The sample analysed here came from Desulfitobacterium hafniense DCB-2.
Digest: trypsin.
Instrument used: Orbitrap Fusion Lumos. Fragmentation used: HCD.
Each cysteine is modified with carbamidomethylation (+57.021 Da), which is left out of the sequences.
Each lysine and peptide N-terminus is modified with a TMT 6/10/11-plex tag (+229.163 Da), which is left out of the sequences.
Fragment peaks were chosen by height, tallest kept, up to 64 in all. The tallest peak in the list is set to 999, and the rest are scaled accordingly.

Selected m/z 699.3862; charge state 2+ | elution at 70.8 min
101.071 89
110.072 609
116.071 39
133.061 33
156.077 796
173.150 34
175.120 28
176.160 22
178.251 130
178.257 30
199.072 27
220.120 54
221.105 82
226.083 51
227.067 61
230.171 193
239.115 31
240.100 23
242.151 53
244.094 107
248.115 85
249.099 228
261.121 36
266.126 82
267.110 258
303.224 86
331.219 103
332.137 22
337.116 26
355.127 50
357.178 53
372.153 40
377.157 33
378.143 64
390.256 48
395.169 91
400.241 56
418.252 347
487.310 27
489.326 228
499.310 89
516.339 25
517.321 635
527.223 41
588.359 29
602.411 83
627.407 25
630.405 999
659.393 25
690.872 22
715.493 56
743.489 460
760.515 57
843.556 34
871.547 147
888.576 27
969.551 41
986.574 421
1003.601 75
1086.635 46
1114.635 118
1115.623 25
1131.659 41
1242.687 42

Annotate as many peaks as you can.
m/z 156.08: y1
m/z 527.22: y4
m/z 331.22: b1
m/z 418.25: b2
m/z 517.32: b3
m/z 630.41: b4
m/z 743.49: b5
m/z 871.55: b6
m/z 986.57: b7
m/z 1114.64: b8
m/z 1242.69: b9
m/z 266.13: y2-H2O
m/z 267.11: y2-NH3
m/z 395.17: y3-NH3
m/z 400.24: b2-H2O
m/z 499.31: b3-H2O
m/z 969.55: b7-NH3
m/z 303.22: a1
m/z 390.26: a2
m/z 489.33: a3
m/z 602.41: a4
m/z 715.49: a5
m/z 843.56: a6
m/z 1086.64: a8
m/z 690.87: prec-NH3(2+)
m/z 242.15: internal LQ
m/z 244.09: internal QD
m/z 357.18: internal LQD
m/z 372.15: internal QDQ
m/z 101.07: Q immonium
m/z 110.07: H immonium
m/z 230.17: tag ion

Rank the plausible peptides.
1) TSVLLQDQQH	0.99

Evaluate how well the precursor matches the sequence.
By calculation the m/z is 699.3829, which means an error of +4.7 ppm.

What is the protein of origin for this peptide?
Histone deacetylase superfamily (Dhaf_2733, B8FWE7), residues 417 to 426.

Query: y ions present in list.
y1 and y4.

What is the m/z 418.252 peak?
The peak at m/z 418.252 comes from b2, that is, the first 2 residues (TS), charge 1+.